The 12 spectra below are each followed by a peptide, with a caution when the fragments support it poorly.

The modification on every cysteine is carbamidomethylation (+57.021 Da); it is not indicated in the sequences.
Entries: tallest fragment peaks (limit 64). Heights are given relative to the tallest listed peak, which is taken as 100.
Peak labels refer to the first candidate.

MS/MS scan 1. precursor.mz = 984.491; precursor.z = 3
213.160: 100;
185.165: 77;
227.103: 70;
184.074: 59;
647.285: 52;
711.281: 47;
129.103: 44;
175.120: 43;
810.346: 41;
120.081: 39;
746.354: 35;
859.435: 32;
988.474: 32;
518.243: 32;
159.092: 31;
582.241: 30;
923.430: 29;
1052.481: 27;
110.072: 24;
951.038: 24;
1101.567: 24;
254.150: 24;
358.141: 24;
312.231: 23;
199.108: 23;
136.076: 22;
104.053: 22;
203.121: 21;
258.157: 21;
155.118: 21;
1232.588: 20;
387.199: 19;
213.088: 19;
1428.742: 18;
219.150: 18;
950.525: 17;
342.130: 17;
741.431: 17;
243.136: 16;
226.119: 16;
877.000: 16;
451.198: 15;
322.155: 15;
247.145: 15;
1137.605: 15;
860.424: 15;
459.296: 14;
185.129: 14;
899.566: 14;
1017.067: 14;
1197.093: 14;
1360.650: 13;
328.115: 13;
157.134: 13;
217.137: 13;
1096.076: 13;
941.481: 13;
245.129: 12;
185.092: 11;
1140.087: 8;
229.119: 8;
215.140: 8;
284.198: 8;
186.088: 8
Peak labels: 175.120: y1, 322.155: y2, 451.198: y3, 582.241: y4, 711.281: y5, 810.346: y6, 923.430: y7, 1052.481: y8, 213.160: b2, 312.231: b3, 459.296: b4, 899.566: b8, 258.157: y2-CH4SO, 387.199: y3-CH4SO, 518.243: y4-CH4SO, 647.285: y5-CH4SO, 746.354: y6-CH4SO, 859.435: y7-CH4SO, 988.474: y8-CH4SO, 1101.567: y9-CH4SO, 1360.650: y23-H2O++, 941.481: b17-NH3++, 185.165: a2, 328.115: int DDP, 342.130: int DPE, 358.141: int PEM, 104.053: imm M, 120.081: imm F
Best candidate: IVVFVNKVDAIDDPEMLELVEMEM(+15.99)R via the M+1 peak
Assignment confidence: probable
Calculated monoisotopic mass: 2949.4538 Da

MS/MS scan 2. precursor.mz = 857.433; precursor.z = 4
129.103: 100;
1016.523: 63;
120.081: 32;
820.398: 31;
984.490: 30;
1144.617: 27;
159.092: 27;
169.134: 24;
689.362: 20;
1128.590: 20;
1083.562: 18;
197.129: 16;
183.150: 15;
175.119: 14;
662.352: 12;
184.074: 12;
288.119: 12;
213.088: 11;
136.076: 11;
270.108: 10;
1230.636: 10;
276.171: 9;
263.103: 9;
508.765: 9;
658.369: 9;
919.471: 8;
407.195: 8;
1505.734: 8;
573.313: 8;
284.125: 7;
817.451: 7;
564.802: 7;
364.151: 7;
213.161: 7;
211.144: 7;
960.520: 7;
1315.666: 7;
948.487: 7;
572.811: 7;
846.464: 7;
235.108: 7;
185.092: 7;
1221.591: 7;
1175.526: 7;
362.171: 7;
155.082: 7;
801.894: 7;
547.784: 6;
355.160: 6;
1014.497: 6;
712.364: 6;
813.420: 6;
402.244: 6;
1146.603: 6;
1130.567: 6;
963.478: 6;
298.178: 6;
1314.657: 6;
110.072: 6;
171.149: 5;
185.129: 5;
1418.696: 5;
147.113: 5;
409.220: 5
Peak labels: 175.119: y1, 402.244: y3, 689.362: y6, 820.398: y7, 919.471: y8, 1016.523: y9, 508.765: y9++, 1144.617: y10, 572.811: y10++, 963.478: y16++, 1505.734: y26++, 662.352: b6, 846.464: b8, 960.520: b9, 1314.657: b13, 712.364: b19+++, 270.108: int ATD-H2O, 284.125: int PDA, 288.119: int ATD, 355.160: int PDAA, 362.171: int DFV, 364.151: int TDF, 120.081: imm F, 136.076: imm Y, 159.092: imm W, 573.313: y10++ isotope, 1315.666: b13 isotope
Best candidate: KATDFVLANPDAAWKEYVDFKPVMGTELNR via the M+1 peak
Assignment confidence: probable
Also possible: KATDFVLAN(+0.98)PDAAWKEYVDFKPVMGTELNR (unlikely)
Calculated monoisotopic mass: 3424.7126 Da

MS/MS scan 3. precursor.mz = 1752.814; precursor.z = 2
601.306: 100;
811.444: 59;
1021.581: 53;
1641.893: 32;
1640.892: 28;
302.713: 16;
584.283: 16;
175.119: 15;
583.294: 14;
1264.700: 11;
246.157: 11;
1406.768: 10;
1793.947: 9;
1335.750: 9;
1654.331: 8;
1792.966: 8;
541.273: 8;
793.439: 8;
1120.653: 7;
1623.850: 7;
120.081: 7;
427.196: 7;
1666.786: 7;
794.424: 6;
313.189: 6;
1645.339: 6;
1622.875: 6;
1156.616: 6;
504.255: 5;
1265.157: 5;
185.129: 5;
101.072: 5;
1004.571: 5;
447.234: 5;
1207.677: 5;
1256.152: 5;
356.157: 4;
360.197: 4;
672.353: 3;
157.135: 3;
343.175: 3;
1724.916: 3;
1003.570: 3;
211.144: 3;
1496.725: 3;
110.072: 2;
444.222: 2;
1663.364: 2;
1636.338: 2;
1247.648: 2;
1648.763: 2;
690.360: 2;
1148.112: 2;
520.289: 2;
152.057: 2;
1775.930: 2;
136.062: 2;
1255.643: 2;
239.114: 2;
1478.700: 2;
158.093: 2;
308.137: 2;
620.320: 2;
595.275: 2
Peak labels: 175.119: y1, 246.157: y2, 360.197: y3, 447.234: y4, 504.255: y5, 601.306: y6, 811.444: y8, 1021.581: y10, 1120.653: y11, 1207.677: y12, 1264.700: y13, 1335.750: y14, 1406.768: y15, 1640.892: y17, 185.129: b2, 313.189: b3, 158.093: y1-NH3, 343.175: y3-NH3, 583.294: y6-H2O, 584.283: y6-NH3, 793.439: y8-H2O, 794.424: y8-NH3, 1003.570: y10-H2O, 1622.875: y17-H2O, 1623.850: y17-NH3, 1496.725: b14-H3PO4, 157.135: a2, 211.144: int PI, 239.114: int TH, 356.157: int PGSN, 427.196: int PGSNA, 520.289: int PAITH, 101.072: imm Q, 110.072: imm H, 120.081: imm F, 1004.571: y10-H2O isotope, 1641.893: y17 isotope
Best candidate: AIQFGFDES(+79.97)PAITHST(+79.97)PHAAGSVPIPIPGSNAR via the M+2 peak
Assignment confidence: possible
Also possible: AIQFGFDES(+79.97)PAITHS(+79.97)TPHAAGSVPIPIPGSNAR via the M+2 peak (unlikely); AIQFGFDESPAITHS(+79.97)T(+79.97)PHAAGSVPIPIPGSNAR via the M+2 peak (unlikely); AIQFGFDES(+79.97)PAIT(+79.97)HSTPHAAGSVPIPIPGSNAR via the M+2 peak (unlikely)

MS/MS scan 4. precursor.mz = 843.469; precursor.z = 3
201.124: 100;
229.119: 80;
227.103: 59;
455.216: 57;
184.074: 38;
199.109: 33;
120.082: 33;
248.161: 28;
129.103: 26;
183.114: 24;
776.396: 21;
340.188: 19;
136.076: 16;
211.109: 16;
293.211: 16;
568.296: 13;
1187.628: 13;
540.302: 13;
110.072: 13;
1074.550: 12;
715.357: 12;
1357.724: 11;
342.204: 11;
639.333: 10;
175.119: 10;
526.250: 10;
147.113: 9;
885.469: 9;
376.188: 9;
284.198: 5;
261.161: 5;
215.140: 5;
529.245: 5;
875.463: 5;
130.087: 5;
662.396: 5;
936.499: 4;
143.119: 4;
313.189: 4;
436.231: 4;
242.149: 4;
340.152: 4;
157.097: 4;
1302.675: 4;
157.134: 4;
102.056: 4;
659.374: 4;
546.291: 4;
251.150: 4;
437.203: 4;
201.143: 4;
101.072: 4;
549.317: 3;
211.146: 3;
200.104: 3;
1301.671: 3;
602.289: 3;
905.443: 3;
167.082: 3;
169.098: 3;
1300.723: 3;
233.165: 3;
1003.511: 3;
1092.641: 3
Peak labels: 147.113: y1, 248.161: y2, 526.250: y4, 639.333: y5, 776.396: y6, 875.463: y7, 1003.511: y8, 1074.550: y9, 1187.628: y10, 1300.723: y11, 1357.724: y12, 229.119: b2, 342.204: b3, 568.296: b5, 129.103: y1-H2O, 130.087: y1-NH3, 211.109: b2-H2O, 102.056: a1, 201.124: a2, 540.302: a5, 199.109: int PE-CO, 200.104: int AQ, 227.103: int PE, 233.165: int IF-CO, 251.150: int HL, 261.161: int IF, 284.198: int LGI, 313.189: int LAQ, 340.188: int IPE, 376.188: int DIF, 436.231: int AQVH, 455.216: int PEID, 101.072: imm Q, 110.072: imm H, 120.082: imm F, 136.076: imm Y
Best candidate: EVIPEIDIFLGILAQVHLYDTK via the M+2 peak
Assignment confidence: confident
Calculated monoisotopic mass: 2525.3781 Da

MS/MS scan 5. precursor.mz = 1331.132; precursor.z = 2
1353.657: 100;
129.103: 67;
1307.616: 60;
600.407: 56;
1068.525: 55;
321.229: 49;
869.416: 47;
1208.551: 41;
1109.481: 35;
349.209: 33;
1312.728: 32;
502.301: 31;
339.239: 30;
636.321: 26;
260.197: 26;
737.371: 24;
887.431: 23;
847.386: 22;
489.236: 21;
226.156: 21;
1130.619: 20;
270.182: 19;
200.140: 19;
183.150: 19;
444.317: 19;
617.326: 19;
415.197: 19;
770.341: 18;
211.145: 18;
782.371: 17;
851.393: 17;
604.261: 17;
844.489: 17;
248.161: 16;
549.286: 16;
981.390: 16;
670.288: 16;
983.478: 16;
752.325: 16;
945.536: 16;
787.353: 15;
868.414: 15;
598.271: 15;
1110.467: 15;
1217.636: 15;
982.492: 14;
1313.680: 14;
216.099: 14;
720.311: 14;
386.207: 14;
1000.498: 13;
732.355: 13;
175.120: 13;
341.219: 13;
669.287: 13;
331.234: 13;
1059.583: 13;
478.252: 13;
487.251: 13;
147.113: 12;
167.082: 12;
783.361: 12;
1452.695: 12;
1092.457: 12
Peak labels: 147.113: y1, 248.161: y2, 349.209: y3, 478.252: y4, 549.286: y5, 636.321: y6, 737.371: y7, 1068.525: y10, 1353.657: y13, 226.156: b2, 339.239: b3, 502.301: b4, 617.326: b5, 732.355: b6, 847.386: b7, 1109.481: b9, 1208.551: b10, 1307.616: b11, 129.103: y1-H2O, 321.229: b3-H2O, 1092.457: b9-NH3, 183.150: int PI-CO, 211.145: int PI, 489.236: int PIYD, 604.261: int PIYDD
Best candidate: KPIYDDDFDVVPSTPSFTSAETTK via the M+1 peak
Assignment confidence: confident
Calculated monoisotopic mass: 2659.2541 Da

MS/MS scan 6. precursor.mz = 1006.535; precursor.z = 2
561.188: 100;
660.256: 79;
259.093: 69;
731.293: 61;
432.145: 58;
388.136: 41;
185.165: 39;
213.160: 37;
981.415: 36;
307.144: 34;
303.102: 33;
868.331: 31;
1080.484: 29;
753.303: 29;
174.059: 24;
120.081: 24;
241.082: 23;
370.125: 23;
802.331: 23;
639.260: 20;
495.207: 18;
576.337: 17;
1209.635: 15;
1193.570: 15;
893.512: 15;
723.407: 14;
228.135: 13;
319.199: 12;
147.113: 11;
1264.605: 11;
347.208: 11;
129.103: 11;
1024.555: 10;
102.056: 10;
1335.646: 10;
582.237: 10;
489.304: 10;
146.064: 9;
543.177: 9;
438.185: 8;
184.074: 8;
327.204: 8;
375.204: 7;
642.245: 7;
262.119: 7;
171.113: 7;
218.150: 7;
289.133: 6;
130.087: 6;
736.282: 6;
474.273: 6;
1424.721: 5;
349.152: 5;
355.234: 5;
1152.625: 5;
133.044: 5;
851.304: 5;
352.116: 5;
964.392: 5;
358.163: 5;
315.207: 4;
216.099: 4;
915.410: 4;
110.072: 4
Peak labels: 147.113: y1, 218.150: y2, 319.199: y3, 489.304: y5, 576.337: y6, 723.407: y7, 893.512: y9, 1024.555: y10, 1209.635: y13, 1424.721: y15, 213.160: b2, 129.103: y1-H2O, 130.087: y1-NH3, 185.165: a2, 120.081: imm F
Best candidate: IVIGGFSQGGAMGLFSGLTAK via the M+1 peak
Assignment confidence: confident
Calculated monoisotopic mass: 2010.0608 Da

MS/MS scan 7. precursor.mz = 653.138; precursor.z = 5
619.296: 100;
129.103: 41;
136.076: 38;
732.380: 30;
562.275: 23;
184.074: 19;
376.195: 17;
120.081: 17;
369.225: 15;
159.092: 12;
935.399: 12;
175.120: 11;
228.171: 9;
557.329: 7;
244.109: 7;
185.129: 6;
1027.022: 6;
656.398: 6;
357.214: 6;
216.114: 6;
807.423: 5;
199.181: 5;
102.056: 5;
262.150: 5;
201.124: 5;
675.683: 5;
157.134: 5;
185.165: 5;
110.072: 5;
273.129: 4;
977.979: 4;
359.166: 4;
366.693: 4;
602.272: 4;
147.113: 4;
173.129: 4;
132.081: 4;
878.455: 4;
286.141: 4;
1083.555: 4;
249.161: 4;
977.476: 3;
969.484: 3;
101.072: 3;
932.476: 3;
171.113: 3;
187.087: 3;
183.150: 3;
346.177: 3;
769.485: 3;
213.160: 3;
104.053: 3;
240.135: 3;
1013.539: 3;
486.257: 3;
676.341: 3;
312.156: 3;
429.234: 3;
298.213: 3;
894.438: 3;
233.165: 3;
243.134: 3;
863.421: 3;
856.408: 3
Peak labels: 175.120: y1, 262.150: y2, 376.195: y3, 562.275: y4, 619.296: y5, 732.380: y6, 366.693: y6++, 228.171: b2, 357.214: b3, 557.329: b5, 656.398: b6, 769.485: b7, 977.476: b17++, 1027.022: b18++, 1083.555: b19++, 359.166: y3-NH3, 273.129: y4-NH3++, 602.272: y5-NH3, 171.113: int IG, 173.129: int SI-CO, 185.165: int IV-CO, 201.124: int SI, 213.160: int IV, 216.114: int GW-CO, 243.134: int LE, 244.109: int GW, 429.234: int ESIV, 102.056: imm E, 110.072: imm H, 136.076: imm Y, 159.092: imm W, 977.979: b17++ isotope
Best candidate: VKESIVLEDSEIKHDACVLYSIIGWNSR via the M+1 peak
Assignment confidence: confident
Calculated monoisotopic mass: 3259.6547 Da

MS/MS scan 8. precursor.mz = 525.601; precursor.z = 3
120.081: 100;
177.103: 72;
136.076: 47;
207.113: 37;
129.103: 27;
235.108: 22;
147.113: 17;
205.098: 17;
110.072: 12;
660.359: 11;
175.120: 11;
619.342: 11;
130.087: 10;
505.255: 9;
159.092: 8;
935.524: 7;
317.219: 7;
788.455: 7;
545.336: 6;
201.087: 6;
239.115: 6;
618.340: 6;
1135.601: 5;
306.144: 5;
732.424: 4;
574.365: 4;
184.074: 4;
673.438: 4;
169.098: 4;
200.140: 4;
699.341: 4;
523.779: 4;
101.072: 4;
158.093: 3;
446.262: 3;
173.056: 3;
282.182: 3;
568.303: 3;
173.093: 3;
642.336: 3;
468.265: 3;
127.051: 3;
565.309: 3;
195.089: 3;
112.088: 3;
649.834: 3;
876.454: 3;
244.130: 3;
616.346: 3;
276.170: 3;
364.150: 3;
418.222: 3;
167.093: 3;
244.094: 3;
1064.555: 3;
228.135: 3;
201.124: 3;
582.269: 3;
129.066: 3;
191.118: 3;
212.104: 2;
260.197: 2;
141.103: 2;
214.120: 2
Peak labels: 147.113: y1, 260.197: y2, 317.219: y3, 446.262: y4, 545.336: y5, 660.359: y6, 788.455: y7, 935.524: y8, 468.265: y8++, 1064.555: y9, 1135.601: y10, 568.303: y10++, 649.834: y11++, 205.098: b2, 129.103: y1-H2O, 130.087: y1-NH3, 523.779: y9-H2O++, 177.103: a2, 173.093: int AE-CO, 201.087: int AE, 207.113: int AY-CO, 235.108: int AY, 244.130: int KD, 276.170: int FK, 306.144: int AYA, 364.150: int YAE, 120.081: imm F, 136.076: imm Y
Best candidate: GFAYAEFKDVEGLK via the M+1 peak
Assignment confidence: confident
Calculated monoisotopic mass: 1572.7824 Da

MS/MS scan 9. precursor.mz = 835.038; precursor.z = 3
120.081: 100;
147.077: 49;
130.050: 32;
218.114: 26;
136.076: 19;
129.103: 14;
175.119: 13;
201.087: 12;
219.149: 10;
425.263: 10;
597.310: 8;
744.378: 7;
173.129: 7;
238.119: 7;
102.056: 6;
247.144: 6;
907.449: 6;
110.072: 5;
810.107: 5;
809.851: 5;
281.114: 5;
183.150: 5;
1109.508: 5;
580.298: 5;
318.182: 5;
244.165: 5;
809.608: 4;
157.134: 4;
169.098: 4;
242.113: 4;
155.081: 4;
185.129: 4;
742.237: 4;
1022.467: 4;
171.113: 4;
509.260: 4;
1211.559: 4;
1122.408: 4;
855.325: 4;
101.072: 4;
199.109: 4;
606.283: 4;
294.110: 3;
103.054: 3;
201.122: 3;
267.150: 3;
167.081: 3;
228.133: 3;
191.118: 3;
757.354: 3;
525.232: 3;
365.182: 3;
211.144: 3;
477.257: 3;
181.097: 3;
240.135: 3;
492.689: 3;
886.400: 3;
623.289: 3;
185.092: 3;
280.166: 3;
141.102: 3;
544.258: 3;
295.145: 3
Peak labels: 175.119: y1, 425.263: y3, 597.310: y5, 744.378: y6, 907.449: y7, 1022.467: y8, 1109.508: y9, 242.113: b3, 757.354: b8, 110.072: imm H, 120.081: imm F, 136.076: imm Y
Best candidate: SGPLSPAM(+15.99)LS(+79.97)GPTTSDYFGDHIR via the M+1 peak
Assignment confidence: unlikely
Also possible: SGPLSPAM(+15.99)LSGPTT(+79.97)SDYFGDHIR via the M+1 peak (unlikely); SGPLSPAM(+15.99)LSGPT(+79.97)TSDYFGDHIR via the M+1 peak (unlikely); SGPLS(+79.97)PAM(+15.99)LSGPTTSDYFGDHIR via the M+1 peak (unlikely)

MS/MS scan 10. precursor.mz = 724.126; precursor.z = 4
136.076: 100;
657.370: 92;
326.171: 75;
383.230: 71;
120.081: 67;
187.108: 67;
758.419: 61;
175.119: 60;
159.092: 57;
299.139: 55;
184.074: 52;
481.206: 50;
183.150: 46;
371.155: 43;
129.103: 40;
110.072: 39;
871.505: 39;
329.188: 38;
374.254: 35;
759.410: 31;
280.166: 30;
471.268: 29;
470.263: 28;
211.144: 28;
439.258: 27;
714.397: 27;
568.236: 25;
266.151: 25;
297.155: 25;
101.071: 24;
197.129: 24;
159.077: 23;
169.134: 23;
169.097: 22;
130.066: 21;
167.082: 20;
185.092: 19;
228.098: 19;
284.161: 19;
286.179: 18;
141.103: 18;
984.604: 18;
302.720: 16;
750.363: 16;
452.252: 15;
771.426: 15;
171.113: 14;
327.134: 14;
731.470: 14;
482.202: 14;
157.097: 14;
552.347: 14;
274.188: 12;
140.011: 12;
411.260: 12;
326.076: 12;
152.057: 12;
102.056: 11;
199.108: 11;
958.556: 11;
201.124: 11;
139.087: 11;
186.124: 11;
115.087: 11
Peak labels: 175.119: y1, 374.254: y3, 657.370: y6, 329.188: y6++, 758.419: y7, 871.505: y8, 159.077: b2, 326.076: b3, 471.268: y4-H2O, 228.098: b3-H3PO4, 958.556: b10-H3PO4, 297.155: int PAQ, 371.155: int PTGD, 383.230: int ITPA, 101.071: imm Q, 159.092: imm W
Best candidate: TGS(+79.97)PLGRPPLPAQPTGDWLITPADKAR via the M+1 peak
Assignment confidence: probable
Calculated monoisotopic mass: 2891.4695 Da

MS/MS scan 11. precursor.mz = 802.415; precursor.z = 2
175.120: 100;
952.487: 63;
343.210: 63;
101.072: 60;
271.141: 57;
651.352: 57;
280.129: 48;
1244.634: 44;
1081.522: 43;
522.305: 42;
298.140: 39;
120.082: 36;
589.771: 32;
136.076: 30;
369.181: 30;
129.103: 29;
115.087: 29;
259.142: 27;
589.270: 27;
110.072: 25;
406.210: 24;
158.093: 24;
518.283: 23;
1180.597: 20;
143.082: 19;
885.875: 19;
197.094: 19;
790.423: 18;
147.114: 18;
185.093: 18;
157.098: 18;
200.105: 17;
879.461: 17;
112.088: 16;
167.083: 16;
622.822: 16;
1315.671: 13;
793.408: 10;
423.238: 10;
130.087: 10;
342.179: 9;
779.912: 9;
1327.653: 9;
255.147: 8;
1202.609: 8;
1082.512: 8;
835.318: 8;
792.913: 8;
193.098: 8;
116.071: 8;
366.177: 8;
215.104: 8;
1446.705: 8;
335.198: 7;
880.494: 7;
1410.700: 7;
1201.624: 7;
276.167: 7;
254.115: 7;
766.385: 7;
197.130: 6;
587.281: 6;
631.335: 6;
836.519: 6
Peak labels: 175.120: y1, 276.167: y2, 423.238: y3, 522.305: y4, 651.352: y5, 766.385: y6, 879.461: y7, 518.283: y8++, 631.335: y10++, 143.082: b2, 271.141: b3, 342.179: b4, 952.487: b9, 1081.522: b10, 1180.597: b11, 1327.653: b12, 158.093: y1-NH3, 259.142: y2-NH3, 406.210: y3-NH3, 1244.634: y10-NH3, 622.822: y10-NH3++, 1315.671: y11-NH3, 254.115: b3-NH3, 1410.700: b13-H2O, 115.087: a2, 792.913: precursor-H2O++, 793.408: precursor-NH3++, 200.105: int AQ, 280.129: int APE-H2O, 298.140: int APE, 101.072: imm Q, 112.088: imm R-NH3, 120.082: imm F
Best candidate: AAQAPERLDEVFTR via the M+1 peak
Assignment confidence: confident
Calculated monoisotopic mass: 1601.8162 Da

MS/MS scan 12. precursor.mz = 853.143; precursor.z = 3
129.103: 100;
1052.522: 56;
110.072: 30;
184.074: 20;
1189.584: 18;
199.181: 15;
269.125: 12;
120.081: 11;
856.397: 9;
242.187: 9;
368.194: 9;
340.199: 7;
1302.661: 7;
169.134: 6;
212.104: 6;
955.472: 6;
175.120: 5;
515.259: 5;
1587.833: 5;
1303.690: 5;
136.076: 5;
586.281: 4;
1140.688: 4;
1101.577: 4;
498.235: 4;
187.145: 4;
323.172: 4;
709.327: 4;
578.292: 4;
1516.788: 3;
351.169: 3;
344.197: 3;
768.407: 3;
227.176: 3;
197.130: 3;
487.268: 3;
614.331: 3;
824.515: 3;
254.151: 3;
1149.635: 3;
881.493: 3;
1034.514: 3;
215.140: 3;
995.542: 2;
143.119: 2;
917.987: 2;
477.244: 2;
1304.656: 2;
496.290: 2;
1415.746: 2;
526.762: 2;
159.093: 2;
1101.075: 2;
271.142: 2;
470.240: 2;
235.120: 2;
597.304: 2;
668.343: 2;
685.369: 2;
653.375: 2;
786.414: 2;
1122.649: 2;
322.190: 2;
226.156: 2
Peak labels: 175.120: y1, 477.244: y5, 578.292: y6, 709.327: y7, 856.397: y8, 955.472: y9, 1052.522: y10, 526.762: y10++, 1189.584: y11, 1302.661: y12, 1415.746: y13, 1516.788: y14, 1587.833: y15, 995.542: y19++, 1101.075: y21++, 227.176: b2, 1140.688: b11, 1034.514: y10-H2O, 586.281: y11-H2O++, 169.134: b3-H2O++, 1122.649: b11-H2O, 199.181: a2, 187.145: int TL-CO, 197.130: int PV, 212.104: int PN, 215.140: int TL, 226.156: int KP, 235.120: int HP, 242.187: int LK, 269.125: int PNG, 271.142: int NGV, 340.199: int KPN, 344.197: int PVF, 368.194: int PNGV, 515.259: int PNGVF, 614.331: int PNGVFV, 110.072: imm H, 120.081: imm F, 1101.577: y21++ isotope
Best candidate: LLKPNGVFVATLLHPVFMTSGASR via the M+2 peak
Assignment confidence: possible
Also possible: LLKPN(+0.98)GVFVATLLHPVFMTSGASR via the M+1 peak (possible)

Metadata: This sample is of Neurospora crassa origin. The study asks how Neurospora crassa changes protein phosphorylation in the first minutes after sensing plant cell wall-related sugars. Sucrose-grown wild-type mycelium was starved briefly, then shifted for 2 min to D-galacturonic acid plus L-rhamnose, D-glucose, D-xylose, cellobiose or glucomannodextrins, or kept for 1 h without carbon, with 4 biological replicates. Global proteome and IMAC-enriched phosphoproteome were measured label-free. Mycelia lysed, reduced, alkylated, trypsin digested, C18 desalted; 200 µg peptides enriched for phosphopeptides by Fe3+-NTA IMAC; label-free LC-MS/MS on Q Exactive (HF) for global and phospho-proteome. Enzyme used for proteolysis: trypsin.